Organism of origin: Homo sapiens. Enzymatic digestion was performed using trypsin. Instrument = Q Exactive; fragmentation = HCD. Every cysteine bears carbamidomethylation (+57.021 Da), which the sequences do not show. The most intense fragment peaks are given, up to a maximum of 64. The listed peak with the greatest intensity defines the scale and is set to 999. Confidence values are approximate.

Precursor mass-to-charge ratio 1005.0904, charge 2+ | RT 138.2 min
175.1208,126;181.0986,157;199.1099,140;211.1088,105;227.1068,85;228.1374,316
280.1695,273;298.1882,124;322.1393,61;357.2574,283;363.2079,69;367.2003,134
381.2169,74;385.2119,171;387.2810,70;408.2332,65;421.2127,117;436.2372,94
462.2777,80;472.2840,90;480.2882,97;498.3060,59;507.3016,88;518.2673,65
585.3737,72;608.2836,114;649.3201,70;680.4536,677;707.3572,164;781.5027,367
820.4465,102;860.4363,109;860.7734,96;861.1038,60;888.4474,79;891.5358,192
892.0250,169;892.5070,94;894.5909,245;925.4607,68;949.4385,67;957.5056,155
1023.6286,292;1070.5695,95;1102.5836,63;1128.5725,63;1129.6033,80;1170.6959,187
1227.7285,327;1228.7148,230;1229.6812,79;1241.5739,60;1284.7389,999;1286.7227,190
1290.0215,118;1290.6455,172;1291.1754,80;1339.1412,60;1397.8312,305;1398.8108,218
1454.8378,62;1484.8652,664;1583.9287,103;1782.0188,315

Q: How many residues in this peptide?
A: Number of residues: 19.

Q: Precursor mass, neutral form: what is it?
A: 2008.166 Da = 2 × (m/z − 1.00728).

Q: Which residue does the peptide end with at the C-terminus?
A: Arginine, R.

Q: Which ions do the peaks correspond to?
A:
175.1208: y1
181.0986: int. PT-H2O
199.1099: int. PT
211.1088: b2-NH3
228.1374: b2
385.2119: int. PTVS
387.2810: y3
408.2332: b4-H2O
507.3016: b5-H2O
680.4536: y6
781.5027: y7
891.5358: y17^2
894.5909: y8
1023.6286: y9
1170.6959: y10
1227.7285: y11
1284.7389: y12
1397.8312: y13
1484.8652: y14
1583.9287: y15
1782.0188: y17

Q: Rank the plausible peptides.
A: VQPTVSLGGFEITPPVVLR
Estimated confidence: very strong, 99%
Runners-up: nothing close

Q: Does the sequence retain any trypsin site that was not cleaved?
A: None.

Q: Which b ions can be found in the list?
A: b2.

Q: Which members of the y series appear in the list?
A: y1, y3, y6, y7, y8, y9, y10, y11, y12, y13, y14, y15 and y17.

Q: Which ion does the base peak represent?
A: m/z 1284.7389 is due to y12, that is, the last 12 residues (GGFEITPPVVLR), charge 1+.